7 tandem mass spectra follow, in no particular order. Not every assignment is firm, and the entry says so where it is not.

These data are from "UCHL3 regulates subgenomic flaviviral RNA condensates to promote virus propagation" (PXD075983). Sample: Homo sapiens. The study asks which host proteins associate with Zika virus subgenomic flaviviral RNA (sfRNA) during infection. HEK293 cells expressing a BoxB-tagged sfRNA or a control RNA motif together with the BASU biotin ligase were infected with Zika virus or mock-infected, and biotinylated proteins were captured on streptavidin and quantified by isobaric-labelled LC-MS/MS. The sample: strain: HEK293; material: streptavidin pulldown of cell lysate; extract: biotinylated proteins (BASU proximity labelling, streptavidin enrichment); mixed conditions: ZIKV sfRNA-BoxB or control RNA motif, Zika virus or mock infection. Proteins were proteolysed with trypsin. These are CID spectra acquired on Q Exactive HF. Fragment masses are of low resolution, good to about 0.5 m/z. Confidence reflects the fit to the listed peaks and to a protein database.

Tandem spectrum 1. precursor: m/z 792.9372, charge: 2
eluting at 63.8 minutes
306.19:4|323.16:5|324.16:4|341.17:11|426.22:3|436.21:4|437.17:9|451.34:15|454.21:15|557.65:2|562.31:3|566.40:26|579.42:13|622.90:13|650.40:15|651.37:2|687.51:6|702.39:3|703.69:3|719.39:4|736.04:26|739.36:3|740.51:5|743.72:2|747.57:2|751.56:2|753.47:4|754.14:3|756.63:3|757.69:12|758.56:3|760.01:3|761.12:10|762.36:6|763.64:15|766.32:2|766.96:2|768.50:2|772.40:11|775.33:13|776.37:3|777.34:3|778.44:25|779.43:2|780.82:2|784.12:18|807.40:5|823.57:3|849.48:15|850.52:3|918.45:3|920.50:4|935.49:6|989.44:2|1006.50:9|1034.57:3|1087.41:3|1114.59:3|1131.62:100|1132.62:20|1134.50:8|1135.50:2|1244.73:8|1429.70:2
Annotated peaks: y1 451.34 | y2 579.42 | y3 650.40 | y4 778.44 | y5 849.48 | y6 920.50 | y7 1034.57 | y8 1131.62 | y8^2 566.40 | y9 1244.73 | y9^2 622.90 | y10^2 687.51 | y11^2 736.04 | b3 341.17 | b4 454.21 | b8 807.40 | b9 935.49 | b10 1006.50 | b11 1134.50 | y2-NH3 562.31 | y8-NH3 1114.59 | b3-H2O 323.16 | b4-H2O 436.21 | b4-NH3 437.17 | b7-NH3 719.39 | b9-NH3 918.45 | b10-NH3 989.44 | a4 426.22 | prec-H2O^2 784.12 | y3 iso1 651.37 | y5 iso1 850.52 | y8 iso1 1132.62 | b11 iso1 1135.50
Putative peptide: NPELPNAAQAQK[+304.2071] 0.99

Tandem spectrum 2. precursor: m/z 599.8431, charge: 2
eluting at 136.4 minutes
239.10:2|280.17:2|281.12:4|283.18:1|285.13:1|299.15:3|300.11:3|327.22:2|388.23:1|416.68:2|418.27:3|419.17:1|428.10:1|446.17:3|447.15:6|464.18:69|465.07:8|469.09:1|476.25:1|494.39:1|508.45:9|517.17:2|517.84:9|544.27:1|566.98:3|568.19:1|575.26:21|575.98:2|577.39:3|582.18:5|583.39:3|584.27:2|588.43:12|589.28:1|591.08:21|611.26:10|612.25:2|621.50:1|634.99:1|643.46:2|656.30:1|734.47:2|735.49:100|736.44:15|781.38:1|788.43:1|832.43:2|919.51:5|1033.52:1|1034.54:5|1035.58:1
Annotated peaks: y2 280.17 | y4 464.18 | y5 611.26 | b1 418.27 | b3 588.43 | b4 735.49 | b6 919.51 | y4-H2O 446.17 | y4-NH3 447.15 | prec-H2O^2 591.08 | y4 iso1 465.07 | b3 iso1 589.28 | y5 iso1 612.25 | b4 iso1 736.44
Putative peptide: [+304.2071]-LGLFPSNF 0.60 or [+304.2071]-IGLFPSNF 0.40

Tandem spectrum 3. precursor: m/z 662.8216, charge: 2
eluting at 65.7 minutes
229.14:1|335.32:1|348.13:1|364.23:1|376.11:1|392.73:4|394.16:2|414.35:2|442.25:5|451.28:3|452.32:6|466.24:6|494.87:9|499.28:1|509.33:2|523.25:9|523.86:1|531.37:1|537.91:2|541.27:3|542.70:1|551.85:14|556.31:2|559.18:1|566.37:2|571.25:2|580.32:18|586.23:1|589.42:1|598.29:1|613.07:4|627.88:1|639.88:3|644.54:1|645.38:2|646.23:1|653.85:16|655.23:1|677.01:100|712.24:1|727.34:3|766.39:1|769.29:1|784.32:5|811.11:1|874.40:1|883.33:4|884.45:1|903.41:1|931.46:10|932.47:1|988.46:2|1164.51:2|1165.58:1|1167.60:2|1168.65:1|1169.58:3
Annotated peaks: y5 394.16 | y6 541.27 | y12 883.33 | b1 442.25 | b6 727.34 | b7 784.32 | b7^2 392.73 | b8 931.46 | b8^2 466.24 | b9^2 494.87 | b11^2 551.85 | b10^2 or y6-H2O 523.25 | b12^2 or y7-H2O 580.32 | prec-H2O^2 653.85 | y12 iso1 884.45 | b8 iso1 932.47
Putative peptide: [+304.2071]-HGGGGGGFGGGGF 0.99

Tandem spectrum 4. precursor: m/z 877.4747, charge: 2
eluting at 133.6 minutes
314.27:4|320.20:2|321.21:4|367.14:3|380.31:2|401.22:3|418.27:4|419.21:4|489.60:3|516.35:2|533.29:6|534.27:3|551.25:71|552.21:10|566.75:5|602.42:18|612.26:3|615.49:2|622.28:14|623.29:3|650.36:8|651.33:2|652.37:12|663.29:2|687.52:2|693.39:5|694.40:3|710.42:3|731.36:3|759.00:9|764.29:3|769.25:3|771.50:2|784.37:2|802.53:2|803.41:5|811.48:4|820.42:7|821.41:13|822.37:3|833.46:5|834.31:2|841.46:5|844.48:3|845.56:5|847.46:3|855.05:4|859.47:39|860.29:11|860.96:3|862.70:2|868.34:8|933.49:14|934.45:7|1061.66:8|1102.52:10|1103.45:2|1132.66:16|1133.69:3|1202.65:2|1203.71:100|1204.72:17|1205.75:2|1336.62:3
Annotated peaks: y3 367.14 | y5 551.25 | y6 622.28 | y7 693.39 | y8 821.41 | y11 1102.52 | y13 1336.62 | b1 418.27 | b3 652.37 | b5 820.42 | b6 933.49 | b7 1061.66 | b8 1132.66 | b9 1203.71 | y5-H2O 533.29 | b4-H2O 731.36 | b5-H2O 802.53 | y5 iso1 552.21 | y6 iso1 623.29 | y7 iso1 694.40 | y8 iso1 822.37 | y11 iso1 1103.45 | b8 iso1 1133.69 | b9 iso1 1204.72
Putative peptide: [+304.2071]-ISFPAIQAAPSFSN 0.99

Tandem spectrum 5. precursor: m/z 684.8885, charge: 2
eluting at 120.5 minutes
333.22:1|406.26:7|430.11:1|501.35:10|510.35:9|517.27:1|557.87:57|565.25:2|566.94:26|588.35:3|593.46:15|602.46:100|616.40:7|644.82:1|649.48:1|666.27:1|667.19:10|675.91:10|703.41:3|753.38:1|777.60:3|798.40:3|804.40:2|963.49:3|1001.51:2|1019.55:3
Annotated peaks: y10 963.49 | b1 406.26 | b3 616.40 | b4 703.41 | b8 1019.55 | b8-H2O 1001.51 | a3 588.35 | prec-H2O^2 675.91
Putative peptide: [+304.2071]-TPLSTGGTLAF 0.90

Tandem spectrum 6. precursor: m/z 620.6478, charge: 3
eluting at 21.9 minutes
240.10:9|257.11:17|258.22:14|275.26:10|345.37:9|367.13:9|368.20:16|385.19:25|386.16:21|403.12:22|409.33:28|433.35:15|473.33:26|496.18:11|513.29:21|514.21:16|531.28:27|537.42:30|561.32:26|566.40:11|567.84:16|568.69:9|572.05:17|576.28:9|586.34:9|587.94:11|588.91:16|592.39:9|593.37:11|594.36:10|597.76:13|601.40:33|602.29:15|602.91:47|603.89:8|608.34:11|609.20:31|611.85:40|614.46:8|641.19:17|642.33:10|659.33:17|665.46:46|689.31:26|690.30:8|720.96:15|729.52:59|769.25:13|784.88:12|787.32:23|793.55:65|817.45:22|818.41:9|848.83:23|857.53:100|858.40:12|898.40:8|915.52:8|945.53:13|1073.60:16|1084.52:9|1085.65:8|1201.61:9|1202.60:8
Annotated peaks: y2 275.26 | y3 403.12 | y4 531.28 | y5 659.33 | y6 787.32 | y7 915.52 | b1 433.35 | b2 561.32 | b3 689.31 | b4 817.45 | b5 945.53 | b6 1073.60 | b6^2 537.42 | b7 1201.61 | b7^2 601.40 | b8^2 665.46 | b9^2 729.52 | b10^2 793.55 | b11^2 857.53 | y2-H2O 257.11 | y3-H2O 385.19 | y7-NH3 898.40 | b7-H2O^2 592.39 | b3 iso1 690.30 | b4 iso1 818.41 | b7 iso1 1202.60
Putative peptide: [+304.2071]-QQQQQQQQQQQQ 0.99

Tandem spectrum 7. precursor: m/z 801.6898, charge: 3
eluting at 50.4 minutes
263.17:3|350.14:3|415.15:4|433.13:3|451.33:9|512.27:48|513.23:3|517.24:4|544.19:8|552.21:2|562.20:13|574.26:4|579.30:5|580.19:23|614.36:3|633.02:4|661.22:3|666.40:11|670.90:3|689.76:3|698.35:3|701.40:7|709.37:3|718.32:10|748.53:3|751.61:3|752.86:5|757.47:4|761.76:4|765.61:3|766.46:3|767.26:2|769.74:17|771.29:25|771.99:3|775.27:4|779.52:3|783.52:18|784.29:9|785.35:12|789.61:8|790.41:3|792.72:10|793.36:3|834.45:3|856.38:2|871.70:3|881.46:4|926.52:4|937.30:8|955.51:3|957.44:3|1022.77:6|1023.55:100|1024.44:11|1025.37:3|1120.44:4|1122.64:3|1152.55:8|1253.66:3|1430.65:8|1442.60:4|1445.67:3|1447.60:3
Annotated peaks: y7 517.24 | y8 574.26 | y9 661.22 | y10 718.32 | y11 881.46 | b6 783.52 | b8 957.44 | b9 1120.44 | y10-NH3 701.40 | b16-H2O^2 834.45
Putative peptide: [+304.2071]-GYGSGGSSYGSGGGSYGSGGGGGGGR 0.90